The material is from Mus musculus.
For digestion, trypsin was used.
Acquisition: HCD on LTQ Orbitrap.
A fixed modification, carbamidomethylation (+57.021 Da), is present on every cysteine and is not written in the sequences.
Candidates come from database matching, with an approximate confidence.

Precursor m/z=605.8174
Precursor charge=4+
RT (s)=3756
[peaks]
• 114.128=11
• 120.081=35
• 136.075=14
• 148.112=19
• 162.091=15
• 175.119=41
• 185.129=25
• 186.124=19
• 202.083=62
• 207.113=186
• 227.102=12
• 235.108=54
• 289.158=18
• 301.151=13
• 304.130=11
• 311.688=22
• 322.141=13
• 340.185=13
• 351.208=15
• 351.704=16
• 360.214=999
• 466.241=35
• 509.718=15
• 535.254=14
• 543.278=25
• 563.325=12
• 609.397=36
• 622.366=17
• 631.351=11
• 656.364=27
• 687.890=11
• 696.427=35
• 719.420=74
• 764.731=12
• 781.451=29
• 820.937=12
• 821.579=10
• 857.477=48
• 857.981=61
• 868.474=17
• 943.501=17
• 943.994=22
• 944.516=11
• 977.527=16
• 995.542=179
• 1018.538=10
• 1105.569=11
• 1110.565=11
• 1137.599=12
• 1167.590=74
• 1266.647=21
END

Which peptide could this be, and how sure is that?
SFSNVGDPEIIK(+28.03)SPSDPK(+28.03)QYR
Match confidence: fairly confident, 90%

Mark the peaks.
120.081 F immonium; 136.075 Y immonium; 175.119 y1; 202.083 internal SN; 207.113 a2; 227.102 internal PE; 235.108 b2; 301.151 internal SNV; 304.130 b3-H2O; 311.688 y4++; 322.141 b3; 340.185 y8+++; 351.704 y5-NH3++; 360.214 y5++; 466.241 y3; 535.254 b5; 609.397 internal PEIIK(+28.03); 622.366 y4; 631.351 y10++; 687.890 y11++; 696.427 internal PEIIK(+28.03)S; 719.420 y5; 857.477 y14++; 857.981 y14++ 13C; 943.501 y16++; 1018.538 y8; 1105.569 y9

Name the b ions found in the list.
b2, b3 and b5.

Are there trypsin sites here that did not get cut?
No missed cleavages.